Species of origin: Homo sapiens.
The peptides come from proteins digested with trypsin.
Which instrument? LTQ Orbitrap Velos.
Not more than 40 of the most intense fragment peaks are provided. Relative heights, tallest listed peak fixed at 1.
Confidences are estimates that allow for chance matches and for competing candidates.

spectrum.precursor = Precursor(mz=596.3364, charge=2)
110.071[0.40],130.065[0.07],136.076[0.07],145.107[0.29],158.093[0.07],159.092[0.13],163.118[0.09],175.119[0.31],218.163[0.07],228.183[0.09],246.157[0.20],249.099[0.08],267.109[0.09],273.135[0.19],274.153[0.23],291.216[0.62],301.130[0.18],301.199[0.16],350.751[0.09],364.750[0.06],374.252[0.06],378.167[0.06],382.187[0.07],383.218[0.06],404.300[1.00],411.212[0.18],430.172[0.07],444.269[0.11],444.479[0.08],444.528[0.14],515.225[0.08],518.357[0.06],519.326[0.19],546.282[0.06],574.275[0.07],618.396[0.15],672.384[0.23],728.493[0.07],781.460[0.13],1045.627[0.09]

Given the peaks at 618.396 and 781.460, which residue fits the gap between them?
Peak-to-peak difference 163.064; matches tyrosine (Y), residue mass 163.063.

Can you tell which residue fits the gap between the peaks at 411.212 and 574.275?
Observed difference: 163.063. Matching residue: tyrosine (Y). Residue mass: 163.063.

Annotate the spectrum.
110.071: Imm-H; 136.076: Imm-Y; 145.107: cleaved tag; 246.157: a(1); 273.135: internal-HY-CO; 274.153: b(1); 291.216: y(1); 301.130: internal-HY; 378.167: internal-YVD; 383.218: a(2); 404.300: y(2); 411.212: b(2); 515.225: internal-HYVD; 519.326: y(3); 546.282: a(3); 574.275: b(3); 618.396: y(4); 781.460: y(5)

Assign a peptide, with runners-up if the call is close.
(itraq4)-EHYVDLK(itraq4) (confidence 99%)

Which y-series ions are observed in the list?
y1, y2, y3, y4 and y5.

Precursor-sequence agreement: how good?
The theoretical value, m/z 596.3342, yields a relative error of +3.6 ppm.

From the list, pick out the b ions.
b1, b2 and b3.